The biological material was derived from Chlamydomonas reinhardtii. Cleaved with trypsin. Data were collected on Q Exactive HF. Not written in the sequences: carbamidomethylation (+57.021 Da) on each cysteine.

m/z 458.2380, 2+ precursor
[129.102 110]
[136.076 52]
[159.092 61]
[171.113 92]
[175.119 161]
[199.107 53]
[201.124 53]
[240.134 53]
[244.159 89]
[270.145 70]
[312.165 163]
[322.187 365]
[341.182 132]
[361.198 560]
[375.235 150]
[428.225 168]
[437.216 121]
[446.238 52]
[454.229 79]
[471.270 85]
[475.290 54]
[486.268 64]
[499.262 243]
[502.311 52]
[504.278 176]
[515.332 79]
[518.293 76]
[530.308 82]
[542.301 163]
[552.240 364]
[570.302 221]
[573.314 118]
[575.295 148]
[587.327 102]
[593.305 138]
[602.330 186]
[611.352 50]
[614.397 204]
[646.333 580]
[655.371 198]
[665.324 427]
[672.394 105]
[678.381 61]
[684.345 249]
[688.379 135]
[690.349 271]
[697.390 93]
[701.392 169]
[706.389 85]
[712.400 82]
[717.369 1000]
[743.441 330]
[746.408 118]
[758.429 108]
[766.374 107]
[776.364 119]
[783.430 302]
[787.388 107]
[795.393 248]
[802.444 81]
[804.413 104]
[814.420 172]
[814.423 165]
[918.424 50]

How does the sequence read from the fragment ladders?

The precursor's neutral mass is 914.461 Da, given m/z 458.2380 and charge 2+.

The y series is read from the C-terminus and starts from water plus a proton (19.018):
y1 175.119: +156.101 = R
y2 361.198: +186.079 = W
y4 575.295: +214.097 = a mass that would fit D + V
y5 646.333: +71.038 = A
y6 717.369: +71.036 = A
y7 814.420: +97.051 = P
Whole peptide (MH+) minus the last y ion: 101.05 = T

b series | from N-terminus | start H+ (1.007):
b2 199.107: +198.100 = a mass that would fit P + T
b3 270.145: +71.038 = A
b4 341.182: +71.037 = A

Together the steps give TPAA{214.097}WR, with each open stretch written as its mass.

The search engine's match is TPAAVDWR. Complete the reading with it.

214.097 = VD (calculated 214.095)
Peptide mass: 914.461 Da (calculated).

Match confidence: almost certain
Ion assignments: 717.37 = y6+, 646.33 = y5+, 361.20 = y2+, 814.42 = y7+, 175.12 = y1+, 575.30 = y4+, 341.18 = b4+, 171.11 = a2+, 454.23 = internal-PAAVD, 270.15 = b3+, 159.09 = W immonium, 240.13 = internal-PAA, 199.11 = b2+